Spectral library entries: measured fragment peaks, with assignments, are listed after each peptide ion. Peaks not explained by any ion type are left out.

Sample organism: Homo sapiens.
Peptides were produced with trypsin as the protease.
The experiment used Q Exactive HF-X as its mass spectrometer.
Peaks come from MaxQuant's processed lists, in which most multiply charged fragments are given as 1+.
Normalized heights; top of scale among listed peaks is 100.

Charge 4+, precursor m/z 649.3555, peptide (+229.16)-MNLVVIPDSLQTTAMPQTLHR
101.071 28 Q immonium
110.071 42 H immonium
175.119 38 y1+
230.170 72 intact tag
300.119 34 internal PDS
475.254 39 b2+
560.343 20 a3+
588.338 82 b3+
687.407 100 b4+
751.421 79 y6+
786.476 67 b5+
882.463 14 y7+
953.500 20 y8+
1054.546 24 y9+
1155.593 37 y10+
1283.652 15 y11+
How sure: 0.99

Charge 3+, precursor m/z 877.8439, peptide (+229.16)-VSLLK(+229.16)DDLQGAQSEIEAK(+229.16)
230.170 69 intact tag
301.244 13 a1+
329.239 17 b1+
376.276 27 y1+
416.271 9 b2+
447.313 30 y2+
529.355 10 b3+
576.356 25 y3+
689.440 20 y4+
818.482 8 y5+
905.515 20 y6+
999.699 8 b5+
1033.573 10 y7+
1114.725 30 b6+
1161.630 16 y9+
1229.751 100 b7+
1342.835 16 b8+
1402.774 14 y11+
1442.898 9 a9+
1470.895 34 b9+
1527.915 24 b10+
1570.961 12 a11+
1598.950 18 b11+
1727.014 19 b12+
1814.044 10 b13+
1943.086 22 b14+
2056.170 7 b15+
2185.211 9 b16+
2303.291 12 y17+
How sure: 0.99

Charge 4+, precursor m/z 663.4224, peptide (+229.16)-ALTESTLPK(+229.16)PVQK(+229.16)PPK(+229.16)
230.170 28 intact tag
301.207 5 b1+
376.276 14 y1+
414.291 4 b2+
473.329 5 y2+
570.382 17 y3+
644.382 4 b4+
682.445 3 internal K(+229.16)PVQ
731.414 4 b5+
814.450 4 b6-H2O+
832.462 8 b6+
927.641 3 y4+
945.546 6 b7+
1055.699 3 y5+
1251.820 19 y7+
1399.858 12 b9+
1706.132 33 y9+
1819.218 4 y10+
2007.295 4 y12+
2081.297 10 b13+
2350.471 3 y15+
2650.670 100 p+
How sure: 0.99

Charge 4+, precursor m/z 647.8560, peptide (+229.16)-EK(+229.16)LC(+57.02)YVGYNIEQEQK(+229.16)
101.071 13 Q immonium
102.055 8 E immonium
136.076 68 Y immonium
157.097 13 internal VG
230.170 32 intact tag
376.275 35 y1+
487.308 20 y2-NH3+
504.335 29 y2+
761.436 15 y4+
989.585 29 b4+
1124.654 22 a5+
1152.649 51 b5+
1223.722 14 a6+
1251.718 47 b6+
1308.738 100 b7+
1443.807 27 a8+
1471.802 38 b8+
1557.851 12 a9+
1585.845 87 b9+
1698.935 8 b10+
How sure: 0.99

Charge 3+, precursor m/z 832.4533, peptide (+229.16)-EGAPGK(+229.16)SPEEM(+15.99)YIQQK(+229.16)
230.170 57 intact tag
331.218 8 a1+
359.212 13 b1+
376.276 29 y1+
416.235 10 b2+
459.277 9 a3+
487.272 34 b3+
504.334 20 y2+
632.394 28 y3+
745.479 17 y4+
794.410 11 b11++
991.577 7 y6-CH4SO+
998.604 16 b6+
1057.640 8 a7+
1085.636 33 b7+
1120.614 8 y7-CH4SO+
1311.734 25 b9+
1346.712 9 y9-CH4SO+
1412.779 17 a10+
1440.775 48 b10+
1523.814 31 b11-CH4SO+
1686.874 31 b12-CH4SO+
1799.957 15 b13-CH4SO+
1945.079 40 y13-CH4SO+
2495.345 100 p+
How sure: 0.99

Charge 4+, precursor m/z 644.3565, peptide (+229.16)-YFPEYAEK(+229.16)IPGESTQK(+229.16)
120.081 8 F immonium
136.076 36 Y immonium
230.170 100 intact tag
376.275 41 y1+
393.233 13 b1+
487.308 13 y2-NH3+
504.335 14 y2+
540.302 33 b2+
692.414 8 y4+
766.397 32 b4+
975.530 23 y7+
1458.803 10 a8+
1486.799 37 b8+
1571.890 8 a9+
1599.881 9 b9+
How sure: 0.99